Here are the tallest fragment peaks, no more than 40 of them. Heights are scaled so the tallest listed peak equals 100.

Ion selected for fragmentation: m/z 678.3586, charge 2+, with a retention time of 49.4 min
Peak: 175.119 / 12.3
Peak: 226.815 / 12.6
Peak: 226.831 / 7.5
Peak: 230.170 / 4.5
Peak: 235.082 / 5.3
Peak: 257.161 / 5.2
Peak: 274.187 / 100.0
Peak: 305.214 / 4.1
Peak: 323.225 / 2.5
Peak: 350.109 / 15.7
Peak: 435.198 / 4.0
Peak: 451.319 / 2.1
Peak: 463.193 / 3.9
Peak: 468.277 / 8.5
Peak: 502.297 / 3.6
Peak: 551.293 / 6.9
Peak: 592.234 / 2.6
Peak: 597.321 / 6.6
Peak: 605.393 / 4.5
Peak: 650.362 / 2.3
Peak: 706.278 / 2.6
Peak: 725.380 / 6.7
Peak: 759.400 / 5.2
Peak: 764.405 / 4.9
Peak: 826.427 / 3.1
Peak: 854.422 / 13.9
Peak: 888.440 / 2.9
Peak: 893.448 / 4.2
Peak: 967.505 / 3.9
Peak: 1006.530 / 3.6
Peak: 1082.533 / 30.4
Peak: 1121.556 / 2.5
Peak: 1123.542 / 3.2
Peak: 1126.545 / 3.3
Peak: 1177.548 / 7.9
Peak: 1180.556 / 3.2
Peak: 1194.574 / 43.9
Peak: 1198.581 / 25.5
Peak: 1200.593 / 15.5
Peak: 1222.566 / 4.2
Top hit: [+304.2071]-YEQEIDVR
Estimated confidence: near certain
Mods: a TMTpro tag on the N-terminus; Molecular formula: C53[13C]7H95N13[15N]2O20; Calculated mass: 1354.7053 Da; Mass error: -2.0 ppm; Explained intensity: 51%; Bonds covered: 7 of 7; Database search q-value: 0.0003
Fragment matches: [(175.119, "y_1"), (274.187, "y_2"), (502.297, "y_4"), (759.400, "y_6"), (888.440, "y_7"), (468.277, "b_1"), (597.321, "b_2"), (725.380, "b_3"), (854.422, "b_4"), (967.505, "b_5"), (1082.533, "b_6"), (257.161, "y_2-NH3"), (826.427, "a_4"), (305.214, "cleaved tag")]

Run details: Proteins were cut into peptides with trypsin. Note that the instrument was Orbitrap Fusion Lumos.